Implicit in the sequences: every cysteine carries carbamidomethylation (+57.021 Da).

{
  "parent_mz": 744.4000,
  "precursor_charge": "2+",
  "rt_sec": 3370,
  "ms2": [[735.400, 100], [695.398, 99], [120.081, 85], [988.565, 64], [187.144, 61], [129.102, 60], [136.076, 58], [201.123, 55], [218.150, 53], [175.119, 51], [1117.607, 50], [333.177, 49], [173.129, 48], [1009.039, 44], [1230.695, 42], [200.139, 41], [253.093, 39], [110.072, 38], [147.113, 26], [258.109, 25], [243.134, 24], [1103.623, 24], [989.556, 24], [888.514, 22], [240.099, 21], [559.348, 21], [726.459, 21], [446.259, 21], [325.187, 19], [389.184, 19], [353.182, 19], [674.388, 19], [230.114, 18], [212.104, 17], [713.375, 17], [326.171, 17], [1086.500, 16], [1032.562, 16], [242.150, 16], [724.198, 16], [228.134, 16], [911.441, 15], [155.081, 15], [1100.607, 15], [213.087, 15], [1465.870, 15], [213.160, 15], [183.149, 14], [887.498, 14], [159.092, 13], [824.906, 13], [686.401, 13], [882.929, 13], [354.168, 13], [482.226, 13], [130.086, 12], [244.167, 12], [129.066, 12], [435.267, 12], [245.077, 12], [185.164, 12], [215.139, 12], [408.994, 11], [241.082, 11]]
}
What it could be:
1. QQ(deam)IETTLNILDAK - good
2. Q(deam)QIETTLNILDAK - speculative
The site of the modification is ambiguous.
Mods: deamidation on Q2
Calculated mass: 1486.7879 Da
Intensity explained: 41%
Backbone bonds with an ion: 8 of 12
From protein: WASH complex subunit 3 (WASHC3, Q9Y3C0)
Protein positions: 60-72
Species: Homo sapiens
Observed mass: 1486.785 Da
What each peak is for the first candidate:
  735.400 parent-H2O²⁺
  988.565 y9
  129.102 y1-H2O
  201.123 y2-NH3
  218.150 y2
  1117.607 y10
  333.177 y3
  1230.695 y11
  200.139 y2-H2O
  147.113 y1
  258.109 b2
  240.099 b2-H2O
  559.348 y5
  446.259 y4
  353.182 b3-H2O
  230.114 a2
  911.441 b8-H2O
  354.168 b3-NH3
  482.226 b4-H2O
  130.086 y1-NH3
  241.082 b2-NH3

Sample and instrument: Material from Homo sapiens was analysed. Fragmentation was done with HCD.